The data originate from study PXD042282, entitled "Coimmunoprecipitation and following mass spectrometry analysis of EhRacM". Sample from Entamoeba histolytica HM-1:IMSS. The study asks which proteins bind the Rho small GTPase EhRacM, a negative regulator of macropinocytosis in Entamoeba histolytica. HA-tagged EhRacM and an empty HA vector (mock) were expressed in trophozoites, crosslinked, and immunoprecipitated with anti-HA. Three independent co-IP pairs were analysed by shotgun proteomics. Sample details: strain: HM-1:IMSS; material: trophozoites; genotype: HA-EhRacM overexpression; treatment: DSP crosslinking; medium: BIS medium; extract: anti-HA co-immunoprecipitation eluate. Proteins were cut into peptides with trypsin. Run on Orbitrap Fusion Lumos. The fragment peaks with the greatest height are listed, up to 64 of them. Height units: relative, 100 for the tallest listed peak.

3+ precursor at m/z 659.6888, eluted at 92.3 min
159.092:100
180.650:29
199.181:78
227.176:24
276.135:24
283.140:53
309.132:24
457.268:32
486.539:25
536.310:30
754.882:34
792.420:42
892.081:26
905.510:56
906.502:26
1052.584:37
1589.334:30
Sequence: IIETPGQWFLQQFLEK (confidence 0.90)
Modifications: none
Formula: C95H141N21O25
Calculated monoisotopic mass: 1976.0407 Da
Explained intensity: 71%
Cleavages seen: 6 of 15
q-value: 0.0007
Protein: Rap-GAP domain-containing protein (EHI_138990, B1N3Q0)
Residues: 341-356
Species: Entamoeba histolytica
Stretches of unproven order: E3-T4, P5-W8, F13-K16
Assignments: imm W at 159.092, a2 at 199.181, b2 at 227.176, int QF at 276.135, int PGQ at 283.140, b4 at 457.268, y4 at 536.310, y6 at 792.420, y7 at 905.510, y8 at 1052.584